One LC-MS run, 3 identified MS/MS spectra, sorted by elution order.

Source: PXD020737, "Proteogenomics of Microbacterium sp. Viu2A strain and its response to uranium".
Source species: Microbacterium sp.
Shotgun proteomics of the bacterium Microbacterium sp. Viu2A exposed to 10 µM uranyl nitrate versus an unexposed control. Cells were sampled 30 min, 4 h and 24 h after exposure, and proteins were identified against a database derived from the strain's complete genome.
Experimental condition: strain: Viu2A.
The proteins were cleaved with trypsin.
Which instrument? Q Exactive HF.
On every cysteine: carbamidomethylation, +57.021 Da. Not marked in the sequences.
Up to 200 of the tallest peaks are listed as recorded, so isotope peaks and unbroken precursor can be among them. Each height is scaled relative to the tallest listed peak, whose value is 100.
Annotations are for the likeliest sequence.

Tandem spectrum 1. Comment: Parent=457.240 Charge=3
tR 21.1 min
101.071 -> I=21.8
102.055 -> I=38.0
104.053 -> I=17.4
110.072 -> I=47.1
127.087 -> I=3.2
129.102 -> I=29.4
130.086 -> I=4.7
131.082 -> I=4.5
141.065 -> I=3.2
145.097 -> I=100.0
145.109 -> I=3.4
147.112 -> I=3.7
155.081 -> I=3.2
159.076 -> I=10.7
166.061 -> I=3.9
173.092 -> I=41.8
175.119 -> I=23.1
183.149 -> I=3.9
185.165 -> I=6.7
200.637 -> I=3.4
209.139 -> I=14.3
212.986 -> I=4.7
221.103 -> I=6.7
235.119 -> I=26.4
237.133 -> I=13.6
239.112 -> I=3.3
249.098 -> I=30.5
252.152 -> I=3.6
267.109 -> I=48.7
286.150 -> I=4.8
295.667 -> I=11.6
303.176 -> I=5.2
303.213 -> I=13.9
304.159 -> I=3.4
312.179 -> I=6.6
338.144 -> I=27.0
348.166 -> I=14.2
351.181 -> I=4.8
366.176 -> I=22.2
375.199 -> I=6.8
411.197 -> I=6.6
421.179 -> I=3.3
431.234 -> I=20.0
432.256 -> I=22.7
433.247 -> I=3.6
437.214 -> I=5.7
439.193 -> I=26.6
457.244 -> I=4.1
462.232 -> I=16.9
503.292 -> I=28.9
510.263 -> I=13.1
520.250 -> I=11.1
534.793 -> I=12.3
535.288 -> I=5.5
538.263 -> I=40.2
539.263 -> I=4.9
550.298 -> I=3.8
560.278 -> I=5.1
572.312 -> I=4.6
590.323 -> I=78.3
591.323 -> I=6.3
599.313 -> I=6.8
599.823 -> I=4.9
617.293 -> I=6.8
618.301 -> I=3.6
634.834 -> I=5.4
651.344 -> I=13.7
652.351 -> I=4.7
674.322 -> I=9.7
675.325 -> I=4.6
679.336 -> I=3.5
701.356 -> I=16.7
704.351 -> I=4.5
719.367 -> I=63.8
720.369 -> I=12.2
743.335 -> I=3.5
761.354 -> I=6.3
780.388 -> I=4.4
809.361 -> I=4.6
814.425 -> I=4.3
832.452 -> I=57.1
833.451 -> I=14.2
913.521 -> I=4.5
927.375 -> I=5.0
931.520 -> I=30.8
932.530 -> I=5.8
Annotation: y1 at 147.112; y2 at 303.213; y3 at 432.256; y4 at 503.292; y4(2+) at 252.152; y5 at 590.323; y5(2+) at 295.667; y6 at 719.367; y7 at 832.452; y8 at 931.520; y9(2+) at 534.793; y10(2+) at 599.313; y11(2+) at 634.834; b2 at 173.092; b4 at 439.193; b5 at 538.263; b6 at 651.344; b7 at 780.388; y1-H2O at 129.102; y1-NH3 at 130.086; y5-H2O at 572.312; y6-H2O at 701.356; y6-H2O(2+) at 351.181; b2-H2O at 155.081; b4-H2O at 421.179; b5-H2O at 520.250; a2 at 145.097; a4 at 411.197; a5 at 510.263; internal SA-CO at 131.082; internal SA-H2O at 141.065; internal SA at 159.076; internal HV-CO at 209.139; internal HV at 237.133; internal EH-CO at 239.112; internal EH-H2O at 249.098; internal EH at 267.109; internal ER at 286.150; internal AEH at 338.144; internal EHV-H2O at 348.166; internal EHV at 366.176; internal AEHV at 437.214; immonium E at 102.055; immonium H at 110.072; b5 13C at 539.263; y5 13C at 591.323; b6 13C at 652.351; y6 13C at 720.369; y7 13C at 833.451; y8 13C at 932.530
Sequence: TAEHVIESAERK (prob. 0.99)
Explained intensity: 79%; Cleavages seen: 11 of 11; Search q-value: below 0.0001; Neutral mass: 1368.698 Da

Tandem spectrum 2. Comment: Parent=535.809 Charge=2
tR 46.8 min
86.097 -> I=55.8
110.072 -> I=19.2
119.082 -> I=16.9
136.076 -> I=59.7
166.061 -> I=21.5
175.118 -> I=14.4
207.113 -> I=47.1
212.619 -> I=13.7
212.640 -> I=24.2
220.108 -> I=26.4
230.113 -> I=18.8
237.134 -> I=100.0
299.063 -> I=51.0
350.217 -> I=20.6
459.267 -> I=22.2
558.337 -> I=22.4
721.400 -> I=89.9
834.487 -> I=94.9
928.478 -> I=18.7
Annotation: y1 at 175.118; y5 at 459.267; y6 at 558.337; y7 at 721.400; y8 at 834.487; b2 at 237.134; b3 at 350.217; immonium L/I at 86.097; immonium H at 110.072; immonium Y at 136.076
Sequence: VHLYVAGVGR (prob. 0.99)
Explained intensity: 68%; Cleavages seen: 5 of 9; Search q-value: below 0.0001; Neutral mass: 1069.603 Da

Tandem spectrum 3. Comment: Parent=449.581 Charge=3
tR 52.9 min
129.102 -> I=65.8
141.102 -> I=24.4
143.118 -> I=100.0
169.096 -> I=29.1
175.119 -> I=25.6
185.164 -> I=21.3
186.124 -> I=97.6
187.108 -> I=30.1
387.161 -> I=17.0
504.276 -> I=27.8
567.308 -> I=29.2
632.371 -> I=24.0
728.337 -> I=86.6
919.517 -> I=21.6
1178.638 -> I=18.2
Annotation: y1 at 175.119; y4 at 504.276; y5 at 632.371; y8 at 919.517; y10(2+) at 567.308; a2 at 186.124
Sequence: NVDVSSIKELSR (prob. 0.90)
Explained intensity: 37%; Cleavages seen: 5 of 11; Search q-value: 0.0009; Neutral mass: 1345.721 Da